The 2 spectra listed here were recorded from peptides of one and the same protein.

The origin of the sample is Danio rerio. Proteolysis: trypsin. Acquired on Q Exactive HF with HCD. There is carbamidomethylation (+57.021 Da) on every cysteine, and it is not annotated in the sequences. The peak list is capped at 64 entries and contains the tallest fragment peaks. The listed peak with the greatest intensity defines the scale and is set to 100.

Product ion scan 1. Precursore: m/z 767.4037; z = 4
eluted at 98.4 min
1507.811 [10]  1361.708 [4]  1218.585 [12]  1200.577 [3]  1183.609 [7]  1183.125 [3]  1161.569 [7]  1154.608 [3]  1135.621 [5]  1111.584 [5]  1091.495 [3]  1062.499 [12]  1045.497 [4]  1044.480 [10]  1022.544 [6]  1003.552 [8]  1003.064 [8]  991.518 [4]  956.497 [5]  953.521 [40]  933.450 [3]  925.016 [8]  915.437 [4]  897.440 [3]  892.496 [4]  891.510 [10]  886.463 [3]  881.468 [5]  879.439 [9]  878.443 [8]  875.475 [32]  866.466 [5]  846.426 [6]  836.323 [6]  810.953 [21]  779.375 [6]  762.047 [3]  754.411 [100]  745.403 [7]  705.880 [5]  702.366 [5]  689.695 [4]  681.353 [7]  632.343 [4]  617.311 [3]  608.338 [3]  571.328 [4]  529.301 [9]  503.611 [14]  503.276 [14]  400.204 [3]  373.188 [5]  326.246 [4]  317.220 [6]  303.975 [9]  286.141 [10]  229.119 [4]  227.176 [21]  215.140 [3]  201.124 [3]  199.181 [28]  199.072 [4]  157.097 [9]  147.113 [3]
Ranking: {"LIVGGMMGSSEVGVELPFQLMHPKPDAVK": "99%"}
Labelled peaks:
147.113 y1+ +K
317.220 y3+ +AV
529.301 y5+ +PD
891.510 y8+ +HPK
1022.544 y9+ +M
1135.621 y10+ +L
632.343 y11++ +Q
705.880 y12++ +F
1507.811 y13+ +P
754.411 y13++
503.276 y13+++
810.953 y14++ +L
875.475 y15++ +E
925.016 y16++ +V
953.521 y17++ +G
1003.064 y18++ +V
1154.608 y21++ +SSE
1183.125 y22++ +G
227.176 b2+ +LI
326.246 b3+ +V
571.328 b6+ +GGM
702.366 b7+ +M
846.426 b9+ +GS
933.450 b10+ +S
1062.499 b11+ +E
1161.569 b12+ +V
1218.585 b13+ +G
745.403 y13-H2O++
866.466 y15-H2O++
915.437 b10-H2O+
1044.480 b11-H2O+
1200.577 b13-H2O+
199.181 a2+
157.097 int(VG)
201.124 int(EV-CO)
229.119 int(EV)
286.141 int(EVG)
373.188 int(PFQ)
608.338 int(PKPDAV)
617.311 int(PFQLM)
503.611 y13+++ 13C

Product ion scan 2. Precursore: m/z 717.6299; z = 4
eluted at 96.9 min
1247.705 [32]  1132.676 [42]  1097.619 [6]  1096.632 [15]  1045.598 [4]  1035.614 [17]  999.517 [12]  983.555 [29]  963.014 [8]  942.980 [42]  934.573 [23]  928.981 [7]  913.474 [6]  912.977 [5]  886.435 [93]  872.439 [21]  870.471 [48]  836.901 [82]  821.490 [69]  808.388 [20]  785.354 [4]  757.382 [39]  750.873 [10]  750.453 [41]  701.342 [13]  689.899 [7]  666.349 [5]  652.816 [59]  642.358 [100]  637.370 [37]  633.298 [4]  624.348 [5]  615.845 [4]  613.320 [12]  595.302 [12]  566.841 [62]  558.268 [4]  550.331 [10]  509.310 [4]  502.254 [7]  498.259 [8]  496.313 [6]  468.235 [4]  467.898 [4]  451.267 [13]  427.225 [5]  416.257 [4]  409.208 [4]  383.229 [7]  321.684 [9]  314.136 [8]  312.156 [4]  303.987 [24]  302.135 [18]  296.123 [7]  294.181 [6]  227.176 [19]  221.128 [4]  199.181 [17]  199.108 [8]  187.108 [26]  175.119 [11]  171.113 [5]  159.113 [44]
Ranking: {"RDFVDRVDSVDPVDGVILIDPEQLR": "99%"}
Labelled peaks:
175.119 y1+ +R
416.257 y3+ +QL
642.358 y5+ +PE
321.684 y5++
757.382 y6+ +D
870.471 y7+ +I
983.555 y8+ +L
1096.632 y9+ +I
633.298 b5+
502.254 b8++ +RVD
595.302 b10++ +SV
652.816 b11++ +D
701.342 b12++ +P
467.898 b12+++
750.873 b13++ +V
808.388 b14++ +D
836.901 b15++ +G
558.268 b15+++
886.435 b16++ +V
942.980 b17++ +I
999.517 b18++ +L
624.348 y5-H2O+
427.225 y7-NH3++
159.113 int(SV-CO)
187.108 int(SV)
199.181 int(IL-CO)
227.176 int(IL)
302.135 int(VDS)
312.156 int(VDP)
468.235 b12+++ 13C

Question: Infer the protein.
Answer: S-arrestin (saga, Q6NUV2).

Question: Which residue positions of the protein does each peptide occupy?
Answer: RDFVDRVDSVDPVDGVILIDPEQLR (24-48), LIVGGMMGSSEVGVELPFQLMHPKPDAVK (328-356).

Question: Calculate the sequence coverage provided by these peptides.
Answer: Residues covered: 54; residues in the protein: 392; coverage: 14%.